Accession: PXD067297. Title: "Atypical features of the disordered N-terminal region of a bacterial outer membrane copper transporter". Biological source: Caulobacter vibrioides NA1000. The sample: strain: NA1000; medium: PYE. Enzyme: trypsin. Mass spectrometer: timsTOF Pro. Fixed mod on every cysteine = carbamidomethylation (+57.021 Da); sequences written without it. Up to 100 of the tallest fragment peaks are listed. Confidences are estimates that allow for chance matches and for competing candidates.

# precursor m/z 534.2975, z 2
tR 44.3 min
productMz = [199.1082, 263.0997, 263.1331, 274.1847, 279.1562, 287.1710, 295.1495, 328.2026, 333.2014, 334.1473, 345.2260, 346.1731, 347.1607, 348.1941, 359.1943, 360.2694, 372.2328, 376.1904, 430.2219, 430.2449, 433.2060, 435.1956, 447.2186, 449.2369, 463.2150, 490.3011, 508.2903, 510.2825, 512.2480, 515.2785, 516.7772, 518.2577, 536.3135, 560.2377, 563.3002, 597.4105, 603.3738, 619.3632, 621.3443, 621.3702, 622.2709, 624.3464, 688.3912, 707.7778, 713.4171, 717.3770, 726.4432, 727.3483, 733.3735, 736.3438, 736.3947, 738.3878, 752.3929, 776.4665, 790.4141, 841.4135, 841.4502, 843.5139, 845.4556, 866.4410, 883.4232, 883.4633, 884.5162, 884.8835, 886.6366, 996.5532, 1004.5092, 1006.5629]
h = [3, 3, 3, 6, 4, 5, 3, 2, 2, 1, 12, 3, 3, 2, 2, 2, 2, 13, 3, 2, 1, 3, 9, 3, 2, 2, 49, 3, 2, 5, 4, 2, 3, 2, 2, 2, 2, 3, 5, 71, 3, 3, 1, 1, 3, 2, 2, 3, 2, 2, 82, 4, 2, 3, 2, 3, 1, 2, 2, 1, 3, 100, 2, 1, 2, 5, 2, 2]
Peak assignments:
274.1847: y2
345.2260: y3
508.2903: y4
621.3702: y5
736.3947: y6
883.4633: y7
996.5532: y8
447.2186: b4
328.2026: y3-NH3
866.4410: y7-NH3
263.0997: int(FD)
463.2150: int(DIYA)
Peptide: ALFDIYAVR
Match confidence: very strong, 99%
Modified residues: none
Theoretical neutral mass: 1066.5811 Da
Mass error: -0.6 ppm
Share of listed intensity explained: 69%
Bonds covered: 7 of 8
Organism: Caulobacter vibrioides
Measured neutral mass: 1066.580 Da
Order taken from the database: V8-R9